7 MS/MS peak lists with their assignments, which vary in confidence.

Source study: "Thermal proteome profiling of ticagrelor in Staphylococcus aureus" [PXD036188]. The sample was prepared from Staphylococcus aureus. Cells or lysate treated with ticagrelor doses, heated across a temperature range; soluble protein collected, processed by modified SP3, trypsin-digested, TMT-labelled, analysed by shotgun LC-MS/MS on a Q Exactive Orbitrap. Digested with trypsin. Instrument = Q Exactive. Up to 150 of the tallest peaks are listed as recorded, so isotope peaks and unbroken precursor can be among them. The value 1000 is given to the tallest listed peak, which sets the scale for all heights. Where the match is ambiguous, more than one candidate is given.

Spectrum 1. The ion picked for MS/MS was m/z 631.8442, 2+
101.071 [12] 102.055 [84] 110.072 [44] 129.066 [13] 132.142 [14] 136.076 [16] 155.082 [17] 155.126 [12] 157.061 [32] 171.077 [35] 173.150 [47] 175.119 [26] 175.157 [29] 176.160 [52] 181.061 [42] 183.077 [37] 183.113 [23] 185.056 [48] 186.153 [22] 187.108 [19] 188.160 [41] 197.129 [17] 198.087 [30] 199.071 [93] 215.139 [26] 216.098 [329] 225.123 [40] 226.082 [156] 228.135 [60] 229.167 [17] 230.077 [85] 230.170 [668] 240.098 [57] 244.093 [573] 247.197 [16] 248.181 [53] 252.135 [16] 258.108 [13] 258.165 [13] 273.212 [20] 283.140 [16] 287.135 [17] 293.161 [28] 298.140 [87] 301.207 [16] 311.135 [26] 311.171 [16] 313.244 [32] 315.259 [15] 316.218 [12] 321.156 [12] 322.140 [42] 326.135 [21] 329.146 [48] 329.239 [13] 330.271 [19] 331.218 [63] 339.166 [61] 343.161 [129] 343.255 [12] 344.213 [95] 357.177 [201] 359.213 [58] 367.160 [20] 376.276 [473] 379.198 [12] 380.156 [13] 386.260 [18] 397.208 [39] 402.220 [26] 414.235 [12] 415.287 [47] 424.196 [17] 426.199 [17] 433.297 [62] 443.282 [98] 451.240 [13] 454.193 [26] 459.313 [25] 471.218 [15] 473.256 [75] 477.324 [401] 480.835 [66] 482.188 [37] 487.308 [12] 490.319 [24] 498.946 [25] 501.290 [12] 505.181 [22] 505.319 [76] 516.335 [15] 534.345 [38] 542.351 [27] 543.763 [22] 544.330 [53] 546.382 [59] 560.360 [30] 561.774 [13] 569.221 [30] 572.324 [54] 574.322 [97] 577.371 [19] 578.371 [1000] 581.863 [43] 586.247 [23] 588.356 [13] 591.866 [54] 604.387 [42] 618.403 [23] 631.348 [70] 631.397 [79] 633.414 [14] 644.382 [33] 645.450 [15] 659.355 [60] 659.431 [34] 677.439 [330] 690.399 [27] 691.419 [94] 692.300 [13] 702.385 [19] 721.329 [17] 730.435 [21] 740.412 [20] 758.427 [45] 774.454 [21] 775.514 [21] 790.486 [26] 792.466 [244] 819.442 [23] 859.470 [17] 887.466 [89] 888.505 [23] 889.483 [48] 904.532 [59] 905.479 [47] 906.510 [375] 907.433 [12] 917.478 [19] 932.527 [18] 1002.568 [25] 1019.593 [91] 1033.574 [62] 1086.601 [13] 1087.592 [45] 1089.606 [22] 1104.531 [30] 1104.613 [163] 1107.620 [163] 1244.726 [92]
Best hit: NELNDVTTK[TMT6plex]
Conf.: 99%
Chemical formula: C50[13C]4H92N13[15N]O20 | Calculated mass: 1261.6717 Da | Matched intensity: 56% | Backbone bonds with an ion: 7 of 8
Fragment assignments: 102.055 immonium E, 216.098 a2, 226.082 b2-H2O, 228.135 internal LN, 230.077 internal ND, 230.170 tag ion, 244.093 b2, 329.146 internal NDV, 339.166 b3-H2O, 343.161 internal LND, 357.177 b3, 376.276 y1, 454.193 b4-NH3, 459.313 y2-H2O, 471.218 b4, 477.324 y2, 560.360 y3-H2O, 569.221 b5-NH3, 578.371 y3, 586.247 b5, 659.431 y4-H2O, 677.439 y4, 774.454 y5-H2O, 792.466 y5, 888.505 y6-H2O, 889.483 y6-NH3, 906.510 y6, 1002.568 y7-NH3, 1019.593 y7

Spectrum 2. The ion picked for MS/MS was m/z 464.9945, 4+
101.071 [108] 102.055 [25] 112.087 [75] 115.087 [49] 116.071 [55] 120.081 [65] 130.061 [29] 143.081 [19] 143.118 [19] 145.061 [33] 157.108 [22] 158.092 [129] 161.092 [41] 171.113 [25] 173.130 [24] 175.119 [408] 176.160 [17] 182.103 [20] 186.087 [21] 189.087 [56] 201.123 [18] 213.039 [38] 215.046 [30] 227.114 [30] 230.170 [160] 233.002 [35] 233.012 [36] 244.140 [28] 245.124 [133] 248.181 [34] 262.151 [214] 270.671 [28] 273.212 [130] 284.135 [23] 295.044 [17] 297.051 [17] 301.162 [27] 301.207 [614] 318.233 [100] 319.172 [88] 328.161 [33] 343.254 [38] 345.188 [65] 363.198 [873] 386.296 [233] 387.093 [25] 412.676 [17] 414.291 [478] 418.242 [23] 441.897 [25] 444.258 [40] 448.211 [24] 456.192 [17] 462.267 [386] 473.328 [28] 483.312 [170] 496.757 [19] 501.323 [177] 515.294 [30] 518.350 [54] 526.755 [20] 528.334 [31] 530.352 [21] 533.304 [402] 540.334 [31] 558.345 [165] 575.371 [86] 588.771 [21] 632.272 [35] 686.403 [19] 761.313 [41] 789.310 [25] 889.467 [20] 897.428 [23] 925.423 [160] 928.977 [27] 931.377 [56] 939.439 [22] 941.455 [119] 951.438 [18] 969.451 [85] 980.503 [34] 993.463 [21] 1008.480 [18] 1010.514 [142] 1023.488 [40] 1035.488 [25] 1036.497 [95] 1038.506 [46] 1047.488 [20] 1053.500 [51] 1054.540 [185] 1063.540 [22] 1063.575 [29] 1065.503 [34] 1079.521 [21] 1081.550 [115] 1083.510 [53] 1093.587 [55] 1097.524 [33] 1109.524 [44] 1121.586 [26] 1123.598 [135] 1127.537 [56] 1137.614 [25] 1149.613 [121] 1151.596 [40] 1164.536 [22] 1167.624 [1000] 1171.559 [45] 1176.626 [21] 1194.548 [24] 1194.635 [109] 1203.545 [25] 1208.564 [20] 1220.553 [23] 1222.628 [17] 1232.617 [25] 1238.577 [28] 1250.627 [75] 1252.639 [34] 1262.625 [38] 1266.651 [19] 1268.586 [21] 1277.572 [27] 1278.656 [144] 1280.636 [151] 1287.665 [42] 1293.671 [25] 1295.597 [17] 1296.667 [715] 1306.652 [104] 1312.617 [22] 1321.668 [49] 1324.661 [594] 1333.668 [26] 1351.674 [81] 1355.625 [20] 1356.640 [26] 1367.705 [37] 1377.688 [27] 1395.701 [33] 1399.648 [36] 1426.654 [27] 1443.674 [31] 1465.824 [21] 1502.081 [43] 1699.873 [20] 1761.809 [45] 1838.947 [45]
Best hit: [TMT6plex]-AISGQGSTLIEAVTSR with a calcium ion in place of two protons (+37.947 Da) (unlocalised)
Conf.: 90%
Fragment assignments: 101.071 immonium Q, 112.087 immonium R-NH3, 143.118 internal AV-CO, 145.061 internal SG, 157.108 y1-H2O, 158.092 y1-NH3, 161.092 internal ST-CO, 171.113 internal AV, 173.130 internal IS-CO, 175.119 y1, 182.103 y3²⁺, 186.087 internal GQ, 189.087 internal ST, 201.123 internal IS, 230.170 tag ion, 244.140 y2-H2O, 245.124 y2-NH3, 262.151 y2, 273.212 a1, 301.207 b1, 345.188 y3-H2O, 363.198 y3, 386.296 a2, 414.291 b2, 444.258 y4-H2O, 462.267 y4, 473.328 a3, 483.312 b3-H2O, 501.323 b3, 515.294 y5-H2O, 530.352 a4, 533.304 y5, 540.334 b4-H2O, 558.345 b4, 686.403 b5, 928.977 prec²⁺, 1097.524 y10-NH3, 1171.559 y11, 1296.667 a11, 1306.652 b11-H2O, 1324.661 b11, 1356.640 y13, 1367.705 a12, 1377.688 b12-H2O, 1395.701 b12, 1426.654 y14-NH3, 1443.674 y14

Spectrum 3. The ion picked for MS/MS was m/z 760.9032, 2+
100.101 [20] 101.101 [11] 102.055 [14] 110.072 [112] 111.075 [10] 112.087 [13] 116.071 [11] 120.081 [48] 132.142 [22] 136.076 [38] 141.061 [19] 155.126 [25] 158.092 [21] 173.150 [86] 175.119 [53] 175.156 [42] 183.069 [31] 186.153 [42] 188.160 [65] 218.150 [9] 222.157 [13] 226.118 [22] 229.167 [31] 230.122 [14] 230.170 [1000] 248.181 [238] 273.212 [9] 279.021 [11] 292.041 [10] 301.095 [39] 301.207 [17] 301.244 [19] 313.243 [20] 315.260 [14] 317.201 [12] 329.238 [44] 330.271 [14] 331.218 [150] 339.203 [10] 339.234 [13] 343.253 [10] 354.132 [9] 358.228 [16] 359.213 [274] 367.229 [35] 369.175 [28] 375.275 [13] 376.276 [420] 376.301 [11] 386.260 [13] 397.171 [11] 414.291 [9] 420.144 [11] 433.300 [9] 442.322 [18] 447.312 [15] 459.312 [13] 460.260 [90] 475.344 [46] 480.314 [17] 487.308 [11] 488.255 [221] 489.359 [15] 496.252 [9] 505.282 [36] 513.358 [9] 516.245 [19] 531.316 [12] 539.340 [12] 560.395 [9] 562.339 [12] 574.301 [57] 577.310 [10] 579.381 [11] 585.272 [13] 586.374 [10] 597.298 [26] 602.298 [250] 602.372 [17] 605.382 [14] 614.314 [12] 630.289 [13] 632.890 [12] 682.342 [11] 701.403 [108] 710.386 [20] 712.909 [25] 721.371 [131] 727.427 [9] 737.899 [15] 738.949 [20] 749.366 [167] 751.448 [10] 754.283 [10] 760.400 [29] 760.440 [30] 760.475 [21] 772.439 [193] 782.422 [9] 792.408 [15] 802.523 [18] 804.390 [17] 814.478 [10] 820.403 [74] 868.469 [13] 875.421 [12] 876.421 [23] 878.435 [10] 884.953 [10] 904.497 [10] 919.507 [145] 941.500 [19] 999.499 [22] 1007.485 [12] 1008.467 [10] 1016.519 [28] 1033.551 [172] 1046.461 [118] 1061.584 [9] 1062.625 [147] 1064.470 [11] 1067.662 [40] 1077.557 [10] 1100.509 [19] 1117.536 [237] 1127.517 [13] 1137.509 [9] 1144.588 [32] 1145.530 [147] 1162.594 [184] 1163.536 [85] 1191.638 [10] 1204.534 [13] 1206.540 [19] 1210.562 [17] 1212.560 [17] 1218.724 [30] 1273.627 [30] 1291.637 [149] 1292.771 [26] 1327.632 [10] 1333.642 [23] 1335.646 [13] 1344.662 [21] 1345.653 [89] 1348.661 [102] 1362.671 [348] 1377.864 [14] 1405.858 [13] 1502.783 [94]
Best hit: [TMT6plex]-EENFAD[Dehydrated]EVK[TMT6plex]
Conf.: 65%
Next best: [TMT6plex]-EENFADE[Dehydrated]VK[TMT6plex] 25%
Fragment assignments under the best match: 102.055 immonium E, 120.081 immonium F, 230.170 tag ion, 331.218 a1, 359.213 b1, 376.276 y1, 397.171 internal AD[Dehydrated]EV, 460.260 y6²⁺, 475.344 y2, 488.255 b2, 574.301 a3, 585.272 b3-NH3, 586.374 y3-H2O, 602.298 b3, 701.403 y4, 721.371 a4, 749.366 b4, 772.439 y5, 792.408 a5, 820.403 b5, 919.507 y6, 1016.519 y7-NH3, 1033.551 y7, 1046.461 b7, 1117.536 a8, 1127.517 b8-H2O, 1144.588 y8-H2O, 1145.530 b8, 1162.594 y8

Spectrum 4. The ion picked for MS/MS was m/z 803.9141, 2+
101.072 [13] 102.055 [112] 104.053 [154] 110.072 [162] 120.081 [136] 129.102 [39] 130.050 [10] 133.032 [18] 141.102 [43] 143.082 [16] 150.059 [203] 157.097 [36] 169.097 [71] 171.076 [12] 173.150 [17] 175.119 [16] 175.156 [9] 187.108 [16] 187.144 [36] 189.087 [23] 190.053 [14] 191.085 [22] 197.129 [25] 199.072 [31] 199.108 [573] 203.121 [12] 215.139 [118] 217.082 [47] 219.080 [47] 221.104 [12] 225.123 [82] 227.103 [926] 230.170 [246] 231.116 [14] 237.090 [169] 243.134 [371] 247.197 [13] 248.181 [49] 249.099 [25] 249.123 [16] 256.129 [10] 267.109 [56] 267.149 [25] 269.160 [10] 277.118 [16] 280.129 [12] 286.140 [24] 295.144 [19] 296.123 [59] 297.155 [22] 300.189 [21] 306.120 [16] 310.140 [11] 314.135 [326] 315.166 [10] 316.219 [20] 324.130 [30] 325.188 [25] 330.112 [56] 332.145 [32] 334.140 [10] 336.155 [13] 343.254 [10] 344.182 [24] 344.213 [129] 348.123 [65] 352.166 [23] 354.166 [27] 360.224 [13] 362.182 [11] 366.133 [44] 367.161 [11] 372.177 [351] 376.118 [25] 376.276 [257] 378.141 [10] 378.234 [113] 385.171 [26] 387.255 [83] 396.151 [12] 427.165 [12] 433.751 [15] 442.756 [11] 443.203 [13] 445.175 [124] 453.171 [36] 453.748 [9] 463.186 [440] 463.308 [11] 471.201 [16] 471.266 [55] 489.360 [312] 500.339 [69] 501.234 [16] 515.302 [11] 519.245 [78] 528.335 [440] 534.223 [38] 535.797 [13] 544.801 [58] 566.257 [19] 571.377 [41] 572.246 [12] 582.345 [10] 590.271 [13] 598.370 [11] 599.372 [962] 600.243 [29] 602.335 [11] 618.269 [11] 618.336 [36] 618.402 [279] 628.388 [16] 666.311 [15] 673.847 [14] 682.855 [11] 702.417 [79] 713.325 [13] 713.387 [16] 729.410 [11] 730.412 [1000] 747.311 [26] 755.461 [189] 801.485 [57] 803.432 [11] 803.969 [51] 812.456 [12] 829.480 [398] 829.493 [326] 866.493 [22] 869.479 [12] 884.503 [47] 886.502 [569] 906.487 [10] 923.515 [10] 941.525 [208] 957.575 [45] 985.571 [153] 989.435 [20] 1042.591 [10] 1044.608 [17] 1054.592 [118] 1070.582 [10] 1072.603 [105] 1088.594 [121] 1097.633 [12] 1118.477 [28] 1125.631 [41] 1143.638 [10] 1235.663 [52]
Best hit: [TMT6plex]-NALAMVGVSAPESM with an M+1 precursor
Conf.: 99%
Chemical formula: C65[13C]4H117N16[15N]O22S2 | Calculated mass: 1604.8105 Da | Matched intensity: 64% | Backbone bonds with an ion: 12 of 13
Fragment assignments: 102.055 immonium E, 104.053 immonium M, 129.102 internal VG-CO, 141.102 internal AP-CO, 150.059 y1, 157.097 internal VG, 169.097 internal AP, 187.108 internal VS, 189.087 internal ES-CO, 199.072 internal ES-H2O, 199.108 internal PE-CO, 203.121 internal MV-CO, 217.082 internal ES, 219.080 y2-H2O, 227.103 internal PE, 230.170 tag ion, 231.116 internal MV, 237.090 y2, 256.129 internal SAP, 296.123 internal PES-H2O, 314.135 internal PES, 315.166 internal GVSA, 316.219 a1, 344.213 b1, 348.123 y3-H2O, 366.133 y3, 385.171 internal SAPE, 387.255 a2, 445.175 y4-H2O, 463.186 y4, 500.339 a3, 528.335 b3, 534.223 y5, 571.377 a4, 582.345 b4-NH3, 599.372 b4, 702.417 a5, 713.387 b5-NH3, 730.412 b5, 801.485 a6, 812.456 b6-NH3, 829.480 b6, 869.479 b7-NH3, 886.502 b7, 957.575 a8, 985.571 b8, 989.435 y10-H2O, 1044.608 a9, 1054.592 b9-H2O, 1072.603 b9, 1125.631 b10-H2O, 1143.638 b10

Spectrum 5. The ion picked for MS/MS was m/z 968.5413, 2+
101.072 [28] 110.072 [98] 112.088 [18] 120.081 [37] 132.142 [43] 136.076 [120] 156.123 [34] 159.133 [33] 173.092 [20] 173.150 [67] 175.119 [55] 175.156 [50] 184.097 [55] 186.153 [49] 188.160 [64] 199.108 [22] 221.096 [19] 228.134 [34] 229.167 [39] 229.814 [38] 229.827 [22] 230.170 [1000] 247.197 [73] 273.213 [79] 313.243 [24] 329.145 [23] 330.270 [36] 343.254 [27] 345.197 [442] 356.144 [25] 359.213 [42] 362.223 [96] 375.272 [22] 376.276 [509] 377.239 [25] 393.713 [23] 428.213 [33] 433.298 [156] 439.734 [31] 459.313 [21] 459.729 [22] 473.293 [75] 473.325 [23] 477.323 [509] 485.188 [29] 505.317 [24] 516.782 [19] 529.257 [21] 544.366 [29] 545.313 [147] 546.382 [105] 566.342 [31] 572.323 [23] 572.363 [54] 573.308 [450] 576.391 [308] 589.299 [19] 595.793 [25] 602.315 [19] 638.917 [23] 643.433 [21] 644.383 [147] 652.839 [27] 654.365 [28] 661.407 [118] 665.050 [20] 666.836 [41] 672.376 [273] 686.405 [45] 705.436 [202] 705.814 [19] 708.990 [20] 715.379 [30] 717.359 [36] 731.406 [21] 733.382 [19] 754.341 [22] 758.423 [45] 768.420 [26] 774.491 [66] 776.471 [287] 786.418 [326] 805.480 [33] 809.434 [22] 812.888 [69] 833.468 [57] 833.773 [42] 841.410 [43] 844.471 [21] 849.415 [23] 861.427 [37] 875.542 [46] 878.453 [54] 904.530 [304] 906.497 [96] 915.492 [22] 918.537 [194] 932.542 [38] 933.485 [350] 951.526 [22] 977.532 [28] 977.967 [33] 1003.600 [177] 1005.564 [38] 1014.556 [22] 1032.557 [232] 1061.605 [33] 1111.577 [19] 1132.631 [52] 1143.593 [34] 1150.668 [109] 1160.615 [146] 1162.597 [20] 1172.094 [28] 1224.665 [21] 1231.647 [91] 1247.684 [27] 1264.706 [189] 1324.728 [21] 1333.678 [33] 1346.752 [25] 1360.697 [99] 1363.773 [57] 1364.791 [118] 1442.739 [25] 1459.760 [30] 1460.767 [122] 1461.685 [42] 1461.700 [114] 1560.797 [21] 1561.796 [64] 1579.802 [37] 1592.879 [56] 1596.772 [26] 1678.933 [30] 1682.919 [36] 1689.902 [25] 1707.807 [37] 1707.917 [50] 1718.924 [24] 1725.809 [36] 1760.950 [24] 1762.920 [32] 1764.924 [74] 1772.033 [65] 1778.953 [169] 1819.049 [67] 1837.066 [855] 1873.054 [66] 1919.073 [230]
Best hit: [TMT6plex]-DK[Succinyl]VNFVQAEVTK[TMT6plex]
Conf.: 90%
Chemical formula: C81[13C]8H144N18[15N]2O27 | Calculated mass: 1935.0719 Da | Matched intensity: 53% | Backbone bonds with an ion: 11 of 11
Fragment assignments: 101.072 immonium Q, 120.081 immonium F, 228.134 internal VQ, 230.170 tag ion, 329.145 internal QAE, 345.197 b1, 376.276 y1, 428.213 internal VQAE, 459.313 y2-H2O, 477.323 y2, 516.782 b6²⁺, 545.313 a2, 573.308 b2, 576.391 y3, 589.299 internal K[Succinyl]VNF, 644.383 a3, 654.365 b3-H2O, 672.376 b3, 705.436 y4, 758.423 a4, 776.471 y5, 786.418 b4, 904.530 y6, 933.485 b5, 1003.600 y7, 1032.557 b6, 1143.593 b7-NH3, 1150.668 y8, 1160.615 b7, 1231.647 b8, 1247.684 y9-NH3, 1264.706 y9, 1346.752 y10-NH3, 1360.697 b9, 1363.773 y10, 1442.739 b10-NH3, 1459.760 b10, 1560.797 b11

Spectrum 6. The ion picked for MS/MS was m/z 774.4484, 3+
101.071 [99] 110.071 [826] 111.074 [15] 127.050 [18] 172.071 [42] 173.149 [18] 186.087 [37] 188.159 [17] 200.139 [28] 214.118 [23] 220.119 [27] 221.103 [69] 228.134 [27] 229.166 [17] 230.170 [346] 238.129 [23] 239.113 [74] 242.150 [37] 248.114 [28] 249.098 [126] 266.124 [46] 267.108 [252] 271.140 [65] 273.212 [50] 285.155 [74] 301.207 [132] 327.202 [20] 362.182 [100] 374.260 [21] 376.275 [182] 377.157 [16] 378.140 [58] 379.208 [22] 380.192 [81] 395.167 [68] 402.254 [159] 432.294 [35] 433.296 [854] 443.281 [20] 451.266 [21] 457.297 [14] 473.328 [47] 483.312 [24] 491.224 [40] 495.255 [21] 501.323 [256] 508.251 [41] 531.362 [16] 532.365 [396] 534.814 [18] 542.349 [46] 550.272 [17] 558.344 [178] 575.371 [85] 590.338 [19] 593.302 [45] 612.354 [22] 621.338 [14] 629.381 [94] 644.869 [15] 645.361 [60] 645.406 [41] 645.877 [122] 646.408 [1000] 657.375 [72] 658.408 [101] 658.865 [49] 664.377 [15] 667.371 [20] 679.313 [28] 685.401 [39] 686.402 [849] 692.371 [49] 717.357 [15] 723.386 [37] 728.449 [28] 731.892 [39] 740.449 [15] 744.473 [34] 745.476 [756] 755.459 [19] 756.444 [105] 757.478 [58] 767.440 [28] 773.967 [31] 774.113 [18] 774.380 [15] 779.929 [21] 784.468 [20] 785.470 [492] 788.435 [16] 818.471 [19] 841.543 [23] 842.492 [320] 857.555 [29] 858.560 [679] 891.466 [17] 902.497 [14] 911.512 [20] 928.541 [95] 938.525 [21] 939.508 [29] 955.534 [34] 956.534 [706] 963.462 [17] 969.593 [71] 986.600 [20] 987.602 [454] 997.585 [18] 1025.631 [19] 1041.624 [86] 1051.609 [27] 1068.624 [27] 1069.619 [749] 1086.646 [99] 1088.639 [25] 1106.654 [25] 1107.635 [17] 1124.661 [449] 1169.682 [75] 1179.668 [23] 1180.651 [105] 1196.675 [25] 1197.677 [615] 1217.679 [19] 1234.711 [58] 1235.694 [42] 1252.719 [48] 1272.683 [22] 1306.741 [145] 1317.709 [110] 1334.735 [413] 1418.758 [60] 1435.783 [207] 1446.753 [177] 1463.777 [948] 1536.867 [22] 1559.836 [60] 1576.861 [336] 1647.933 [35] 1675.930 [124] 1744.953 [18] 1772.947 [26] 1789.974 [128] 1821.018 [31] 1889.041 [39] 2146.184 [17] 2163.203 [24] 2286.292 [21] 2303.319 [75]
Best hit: [TMT6plex]-ATVGQVGNLQHELVNVGK[TMT6plex]
Conf.: 75%
Fragment assignments: 101.071 immonium Q, 110.071 immonium H, 111.074 immonium H+i, 172.071 internal GN, 186.087 internal GQ, 200.139 internal QV-CO, 214.118 internal VN, 228.134 internal QV, 230.170 tag ion, 238.129 internal QH-CO, 239.113 internal HE-CO, 242.150 internal LQ, 249.098 internal HE-H2O, 266.124 internal QH, 267.108 internal HE, 271.140 internal VGN, 273.212 a1, 285.155 internal VGQ, 301.207 b1, 327.202 internal LVN, 362.182 internal HEL-H2O, 374.260 a2, 376.275 y1, 377.157 internal QHE-H2O, 379.208 internal LQH, 380.192 internal HEL, 395.167 internal QHE, 402.254 b2, 433.296 y2, 473.328 a3, 483.312 b3-H2O, 501.323 b3, 508.251 internal LQHE, 532.365 y3, 558.344 b4, 629.381 y4-NH3, 646.408 y4, 658.408 a5, 658.865 b11-H2O²⁺, 686.402 b5, 723.386 b12-H2O²⁺, 728.449 y5-NH3, 745.476 y5, 757.478 a6, 779.929 b13-H2O²⁺, 785.470 b6, 818.471 y13²⁺, 842.492 b7, 858.560 y6, 902.497 y15-NH3²⁺, 928.541 a8, 938.525 b8-H2O, 939.508 b8-NH3, 956.534 b8, 969.593 y7-H2O, 987.602 y7, 1041.624 a9, 1051.609 b9-H2O, 1069.619 b9, 1106.654 y8-H2O, 1107.635 y8-NH3, 1124.661 y8, 1169.682 a10, 1179.668 b10-H2O, 1180.651 b10-NH3, 1197.677 b10, 1234.711 y9-H2O, 1235.694 y9-NH3, 1252.719 y9, 1306.741 a11, 1317.709 b11-NH3, 1334.735 b11, 1435.783 a12, 1446.753 b12-NH3, 1463.777 b12, 1536.867 y12, 1559.836 b13-NH3, 1576.861 b13, 1647.933 a14, 1675.930 b14, 1772.947 b15-NH3, 1789.974 b15, 1821.018 y15, 1889.041 b16

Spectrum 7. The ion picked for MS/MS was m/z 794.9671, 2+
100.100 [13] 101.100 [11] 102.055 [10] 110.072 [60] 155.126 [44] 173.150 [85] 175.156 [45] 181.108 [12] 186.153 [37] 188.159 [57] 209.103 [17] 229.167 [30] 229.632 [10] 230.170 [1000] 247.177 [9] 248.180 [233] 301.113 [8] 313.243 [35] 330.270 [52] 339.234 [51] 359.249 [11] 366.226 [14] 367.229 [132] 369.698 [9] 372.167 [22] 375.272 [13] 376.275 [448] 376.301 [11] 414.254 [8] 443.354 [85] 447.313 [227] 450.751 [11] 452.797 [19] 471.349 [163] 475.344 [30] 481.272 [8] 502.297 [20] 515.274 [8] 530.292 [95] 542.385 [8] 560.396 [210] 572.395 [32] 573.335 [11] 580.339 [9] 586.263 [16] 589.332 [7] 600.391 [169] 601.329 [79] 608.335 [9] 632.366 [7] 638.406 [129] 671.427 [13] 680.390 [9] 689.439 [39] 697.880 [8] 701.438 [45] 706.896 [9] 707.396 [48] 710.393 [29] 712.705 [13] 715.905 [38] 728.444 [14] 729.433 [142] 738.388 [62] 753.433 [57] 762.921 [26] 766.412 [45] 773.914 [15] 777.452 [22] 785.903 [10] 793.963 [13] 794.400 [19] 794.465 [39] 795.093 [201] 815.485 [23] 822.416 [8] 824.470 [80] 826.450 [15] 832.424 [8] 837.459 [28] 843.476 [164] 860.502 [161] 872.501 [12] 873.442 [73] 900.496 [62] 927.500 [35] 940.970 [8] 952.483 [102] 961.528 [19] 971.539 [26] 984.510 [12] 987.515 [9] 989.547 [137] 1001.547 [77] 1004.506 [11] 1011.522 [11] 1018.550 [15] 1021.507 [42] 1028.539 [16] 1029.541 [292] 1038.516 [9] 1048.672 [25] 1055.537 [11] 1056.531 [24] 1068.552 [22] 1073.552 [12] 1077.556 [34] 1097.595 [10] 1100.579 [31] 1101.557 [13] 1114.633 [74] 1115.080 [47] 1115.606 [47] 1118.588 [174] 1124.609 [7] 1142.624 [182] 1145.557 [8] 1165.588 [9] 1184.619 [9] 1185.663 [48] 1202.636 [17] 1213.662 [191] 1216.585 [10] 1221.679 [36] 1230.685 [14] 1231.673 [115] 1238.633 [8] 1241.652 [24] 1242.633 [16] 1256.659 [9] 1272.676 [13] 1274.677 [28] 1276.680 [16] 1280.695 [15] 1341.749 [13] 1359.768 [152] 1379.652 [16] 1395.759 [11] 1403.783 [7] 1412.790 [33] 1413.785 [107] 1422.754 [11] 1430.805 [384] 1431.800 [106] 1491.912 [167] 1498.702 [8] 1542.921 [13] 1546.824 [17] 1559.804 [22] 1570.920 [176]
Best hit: K[TMT6plex]IEENGELAK[TMT6plex]
Conf.: 98%
Chemical formula: C64[13C]8H123N15[15N]2O22 | Calculated mass: 1587.9238 Da | Matched intensity: 52% | Backbone bonds with an ion: 9 of 9
Fragment assignments: 102.055 immonium E, 230.170 tag ion, 301.113 internal ENG, 330.270 a1, 359.249 y1-NH3, 376.275 y1, 443.354 a2, 447.313 y2, 450.751 b6²⁺, 471.349 b2, 515.274 b7²⁺, 542.385 y3-H2O, 560.396 y3, 572.395 a3, 600.391 b3, 671.427 y4-H2O, 689.439 y4, 701.438 a4, 728.444 y5-H2O, 729.433 b4, 815.485 a5, 826.450 b5-NH3, 843.476 b5, 860.502 y6, 872.501 a6, 900.496 b6, 971.539 y7-H2O, 989.547 y7, 1001.547 a7, 1011.522 b7-H2O, 1029.541 b7, 1100.579 y8-H2O, 1101.557 y8-NH3, 1114.633 a8, 1118.588 y8, 1124.609 b8-H2O, 1142.624 b8, 1185.663 a9, 1213.662 b9, 1231.673 y9